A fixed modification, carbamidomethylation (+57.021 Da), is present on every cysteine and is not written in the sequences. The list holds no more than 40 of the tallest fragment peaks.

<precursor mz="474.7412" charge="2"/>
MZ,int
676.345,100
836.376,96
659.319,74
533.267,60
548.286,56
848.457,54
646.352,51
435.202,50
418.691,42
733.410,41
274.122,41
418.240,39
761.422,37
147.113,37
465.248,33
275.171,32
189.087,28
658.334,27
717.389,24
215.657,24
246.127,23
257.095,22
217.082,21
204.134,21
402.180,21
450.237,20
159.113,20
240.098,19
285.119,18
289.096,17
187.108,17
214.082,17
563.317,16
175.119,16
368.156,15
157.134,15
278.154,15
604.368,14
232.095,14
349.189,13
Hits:
#1 SGSALDGVSR, 99%
Modifications: none; Formula: C37H65N13O16; Calculated monoisotopic mass: 947.4672 Da; Error: +0.7 ppm; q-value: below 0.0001; Protein match: Solute carrier family 4 member 1 adaptor protein (SLC4A1AP, F1MR50); Location: 490-499; Species: Bos taurus
Explained peaks:
m/z 175.119: y1
m/z 418.240: y4
m/z 533.267: y5
m/z 646.352: y6
m/z 717.389: y7
m/z 232.095: b3
m/z 214.082: b3-H2O
m/z 285.119: b4-H2O

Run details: The biological source of the sample is Bos taurus. Digestion enzyme: trypsin. Instrument = Q Exactive; fragmentation = HCD.